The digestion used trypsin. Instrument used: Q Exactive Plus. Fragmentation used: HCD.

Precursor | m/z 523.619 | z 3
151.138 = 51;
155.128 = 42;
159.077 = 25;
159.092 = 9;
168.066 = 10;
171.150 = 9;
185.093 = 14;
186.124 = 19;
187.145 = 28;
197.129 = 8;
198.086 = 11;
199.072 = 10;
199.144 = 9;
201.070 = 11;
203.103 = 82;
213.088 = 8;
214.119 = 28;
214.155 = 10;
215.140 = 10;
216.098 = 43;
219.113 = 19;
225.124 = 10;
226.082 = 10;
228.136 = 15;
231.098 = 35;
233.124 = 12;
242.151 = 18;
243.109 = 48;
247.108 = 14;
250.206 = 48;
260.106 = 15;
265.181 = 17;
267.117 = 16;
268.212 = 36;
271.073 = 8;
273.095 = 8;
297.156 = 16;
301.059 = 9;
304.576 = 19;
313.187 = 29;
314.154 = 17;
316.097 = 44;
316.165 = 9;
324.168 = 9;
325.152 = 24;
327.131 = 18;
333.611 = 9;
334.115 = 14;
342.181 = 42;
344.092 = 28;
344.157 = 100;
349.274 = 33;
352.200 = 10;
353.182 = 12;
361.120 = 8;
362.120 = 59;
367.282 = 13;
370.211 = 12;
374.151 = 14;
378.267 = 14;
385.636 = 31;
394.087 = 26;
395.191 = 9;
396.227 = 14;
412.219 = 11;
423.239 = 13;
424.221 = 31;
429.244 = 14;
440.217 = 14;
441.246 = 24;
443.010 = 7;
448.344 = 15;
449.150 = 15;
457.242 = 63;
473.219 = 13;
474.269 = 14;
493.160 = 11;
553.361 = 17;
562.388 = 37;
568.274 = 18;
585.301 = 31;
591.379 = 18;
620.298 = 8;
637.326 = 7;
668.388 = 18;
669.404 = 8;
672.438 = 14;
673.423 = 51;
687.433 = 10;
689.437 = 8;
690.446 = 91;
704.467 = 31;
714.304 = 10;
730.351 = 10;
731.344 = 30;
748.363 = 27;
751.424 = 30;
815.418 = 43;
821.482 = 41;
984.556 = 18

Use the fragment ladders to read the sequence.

The uncharged mass of the precursor at m/z 523.619 (3+) is 1567.835 Da.

The y-ion series, read from the C-terminus, with a start of 19.018 (water plus a proton):
y1 151.138: +132.120 = K(+4.03)
y2 250.206: +99.068 = V
y3 349.274: +99.068 = V
y4 448.344: +99.070 = V
y5 562.388: +114.044 = N
y6 690.446: +128.058 = Q
y7 821.482: +131.036 = M
y8 984.556: +163.074 = Y
From the end of the y ladder to the whole peptide (MH+): 584.29 = a gap (residues unknown)

b ions, from the N-terminus, starting at a proton (1.007):
b2 216.098: +215.091 = perhaps N + T, or Q + S (order unknown)
b3 344.157: +128.059 = Q
b4 457.242: +113.085 = L/I
b5 585.301: +128.059 = Q
b6 748.363: +163.062 = Y

These steps get as far as <gap 215.091>QLQYMQNVVVK(+4), leaving the gaps open. Any L could be I.

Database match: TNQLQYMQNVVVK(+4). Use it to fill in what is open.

215.091 = TN (calculated 215.091)
Its calculated mass is 1567.833 Da, and the precursor gives 1567.835.

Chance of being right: 99%
Annotated peaks:
- 151.138: y1
- 198.086: b2-H2O
- 199.072: b2-NH3
- 216.098: b2
- 250.206: y2
- 313.187: internal NVV
- 316.165: a3
- 327.131: b3-NH3
- 344.157: b3
- 349.274: y3
- 370.211: internal QLQ
- 374.151: internal MQN
- 429.244: a4
- 440.217: b4-NH3
- 441.246: internal QNVV
- 448.344: y4
- 457.242: b4
- 473.219: internal MQNV
- 562.388: y5
- 568.274: b5-NH3
- 585.301: b5
- 673.423: y6-NH3
- 690.446: y6
- 730.351: b6-H2O
- 731.344: b6-NH3
- 748.363: b6
- 821.482: y7
- 984.556: y8